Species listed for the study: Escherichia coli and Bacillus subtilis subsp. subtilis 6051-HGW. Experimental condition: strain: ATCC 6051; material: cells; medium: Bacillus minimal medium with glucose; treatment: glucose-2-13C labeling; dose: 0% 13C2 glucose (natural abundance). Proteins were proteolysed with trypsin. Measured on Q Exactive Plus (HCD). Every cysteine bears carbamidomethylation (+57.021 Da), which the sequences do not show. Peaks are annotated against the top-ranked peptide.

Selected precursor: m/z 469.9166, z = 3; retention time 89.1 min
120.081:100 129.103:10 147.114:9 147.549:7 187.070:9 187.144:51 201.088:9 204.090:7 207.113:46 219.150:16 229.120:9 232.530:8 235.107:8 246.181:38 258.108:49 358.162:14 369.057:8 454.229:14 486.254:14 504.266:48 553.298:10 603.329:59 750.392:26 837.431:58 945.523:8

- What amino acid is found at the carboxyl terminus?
  Lysine, K.

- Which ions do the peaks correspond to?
  - y1 +K, 147.114
- y2 +V, 246.181
- y4 +EE, 504.266
- y5 +V, 603.329
- y6 +F, 750.392
- y7 +S, 837.431
- y1-18, 129.103
- y4-18, 486.254
- b5-18, 454.229
- b6-18, 553.298
- a2, 187.144
- int(GE), 187.070
- int(EA), 201.088
- int(SF-28), 207.113
- int(SF), 235.107
- int(GEA), 258.108
- int(VEE), 358.162
- imm F, 120.081

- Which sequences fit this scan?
  TLGEAVSFVEEVK (confidence 99%)

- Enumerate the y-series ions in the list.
  y1, y2, y4, y5, y6 and y7.

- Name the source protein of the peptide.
  Triosephosphate isomerase (tpiA, P27876, Bacillus subtilis), residues 15 to 27.

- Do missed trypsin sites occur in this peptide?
  There are none.

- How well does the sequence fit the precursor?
  Theoretical m/z = 469.9170, thus error = -1.0 ppm.